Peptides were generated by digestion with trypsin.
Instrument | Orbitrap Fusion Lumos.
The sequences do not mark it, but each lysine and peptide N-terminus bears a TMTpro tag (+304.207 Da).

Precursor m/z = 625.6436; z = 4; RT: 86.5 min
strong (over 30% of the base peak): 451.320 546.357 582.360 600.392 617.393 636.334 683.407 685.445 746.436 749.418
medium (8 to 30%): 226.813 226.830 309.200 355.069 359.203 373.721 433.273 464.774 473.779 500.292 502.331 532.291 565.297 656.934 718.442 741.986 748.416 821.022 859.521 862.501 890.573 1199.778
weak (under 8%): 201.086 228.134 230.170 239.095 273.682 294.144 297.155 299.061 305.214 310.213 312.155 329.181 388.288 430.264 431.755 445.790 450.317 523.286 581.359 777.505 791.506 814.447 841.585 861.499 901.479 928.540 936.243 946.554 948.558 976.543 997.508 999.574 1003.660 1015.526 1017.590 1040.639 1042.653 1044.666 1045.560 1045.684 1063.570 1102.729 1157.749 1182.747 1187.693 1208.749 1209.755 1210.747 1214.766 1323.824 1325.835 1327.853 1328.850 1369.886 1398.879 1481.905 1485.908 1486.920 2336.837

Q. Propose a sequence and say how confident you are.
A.
1. QLAEISALGLPVIVKPSR (0.99)

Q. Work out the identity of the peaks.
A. 359.203 -> y3 | 791.506 -> y4 | 890.573 -> y5 | 445.790 -> y5^2+ | 1003.660 -> y6 | 502.331 -> y6^2+ | 1102.729 -> y7 | 1199.778 -> y8 | 600.392 -> y8^2+ | 656.934 -> y9^2+ | 1369.886 -> y10 | 685.445 -> y10^2+ | 741.986 -> y11^2+ | 777.505 -> y12^2+ | 821.022 -> y13^2+ | 433.273 -> b1 | 546.357 -> b2 | 617.393 -> b3 | 746.436 -> b4 | 859.521 -> b5 | 946.554 -> b6 | 1017.590 -> b7 | 1187.693 -> b9 | 1182.747 -> y8-17 | 928.540 -> b6-18 | 999.574 -> b7-18 | 718.442 -> a4 | 201.086 -> int. AE | 310.213 -> int. LPV | 329.181 -> int. SALG | 841.585 -> int. PVIVK | 305.214 -> intact tag

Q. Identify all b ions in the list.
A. b1, b2, b3, b4, b5, b6, b7 and b9.

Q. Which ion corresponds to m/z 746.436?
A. The identity of the m/z 746.436 peak is b4: the first 4 residues (QLAE), charge 1+.

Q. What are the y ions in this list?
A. y3, y4, y5, y6, y7, y8, y9, y10, y11, y12 and y13.

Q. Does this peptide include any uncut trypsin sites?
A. Count: 0.